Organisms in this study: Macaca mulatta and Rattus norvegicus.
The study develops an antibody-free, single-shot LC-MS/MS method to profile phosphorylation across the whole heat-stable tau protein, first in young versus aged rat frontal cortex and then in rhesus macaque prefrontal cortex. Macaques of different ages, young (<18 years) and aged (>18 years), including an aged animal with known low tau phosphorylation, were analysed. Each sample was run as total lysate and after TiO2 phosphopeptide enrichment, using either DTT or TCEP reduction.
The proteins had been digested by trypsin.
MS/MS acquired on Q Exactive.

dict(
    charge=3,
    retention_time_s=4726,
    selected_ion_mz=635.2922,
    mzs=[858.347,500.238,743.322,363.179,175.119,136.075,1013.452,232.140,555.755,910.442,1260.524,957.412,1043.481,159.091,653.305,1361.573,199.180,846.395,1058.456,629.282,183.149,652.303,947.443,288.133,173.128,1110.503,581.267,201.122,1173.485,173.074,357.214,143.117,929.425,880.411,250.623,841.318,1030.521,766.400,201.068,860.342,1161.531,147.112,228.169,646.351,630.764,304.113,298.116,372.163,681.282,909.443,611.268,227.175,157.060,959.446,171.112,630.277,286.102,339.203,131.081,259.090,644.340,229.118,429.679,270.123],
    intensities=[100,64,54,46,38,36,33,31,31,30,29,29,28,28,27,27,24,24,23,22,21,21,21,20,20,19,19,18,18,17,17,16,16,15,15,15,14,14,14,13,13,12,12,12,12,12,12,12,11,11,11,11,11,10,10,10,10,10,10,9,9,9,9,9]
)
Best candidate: KVEWTSDTVDNEHMGR (99%)
Mods: none; Elemental formula: C79H122N24O29S; Calculated mass: 1902.8530 Da; Share of listed intensity explained: 63%; Cleavages seen: 14 of 15; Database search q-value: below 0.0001; Order not fixed by the main ion series: K1-V2
Fragment annotation: 175.119 (y1) | 232.140 (y2) | 363.179 (y3) | 500.238 (y4) | 250.623 (y4^2) | 629.282 (y5) | 743.322 (y6) | 372.163 (y6^2) | 858.347 (y7) | 429.679 (y7^2) | 957.412 (y8) | 1058.456 (y9) | 1173.485 (y10) | 1260.524 (y11) | 630.764 (y11^2) | 1361.573 (y12) | 681.282 (y12^2) | 228.169 (b2) | 357.214 (b3) | 644.340 (b5) | 846.395 (b7) | 947.443 (b8) | 1161.531 (b10) | 581.267 (b10^2) | 611.268 (y5-H2O) | 841.318 (y7-NH3) | 339.203 (b3-H2O) | 929.425 (b8-H2O) | 173.128 (internal TV-CO) | 201.122 (internal TV) | 229.118 (internal VE) | 270.123 (internal WT-H2O) | 286.102 (internal TSD-H2O) | 288.133 (internal WT) | 304.113 (internal TSD) | 159.091 (immonium W)